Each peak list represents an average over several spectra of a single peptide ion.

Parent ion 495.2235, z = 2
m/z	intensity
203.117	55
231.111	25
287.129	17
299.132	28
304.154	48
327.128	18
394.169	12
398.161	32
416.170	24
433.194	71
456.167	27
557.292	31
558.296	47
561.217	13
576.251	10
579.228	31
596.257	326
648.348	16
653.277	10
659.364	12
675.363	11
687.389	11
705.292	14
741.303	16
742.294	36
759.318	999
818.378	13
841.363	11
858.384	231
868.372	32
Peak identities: 304.15 y2+ | 433.19 y3+ | 596.26 y4+ | 759.32 y5+ | 858.38 y6+ | 231.11 b2+ | 394.17 b3+ | 287.13 y2-NH3+ | 416.17 y3-NH3+ | 579.23 y4-NH3+ | 741.30 y5-H2O+ | 742.29 y5-NH3+ | 841.36 y6-NH3+ | 203.12 a2+ | 299.13 YY-CO internal | 327.13 YY internal | 456.17 YYE internal
First choice: MVYYEER
Certainty: 99%
Modified residues: none; Formula: C44H64N10O14S; Theoretical neutral mass: 988.4324 Da; Backbone bonds with an ion: 5 of 6; Order not fixed by the main ion series: E6-R7

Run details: In terms of species, the sample is from Zea mays. Precursor fragmentation: CID.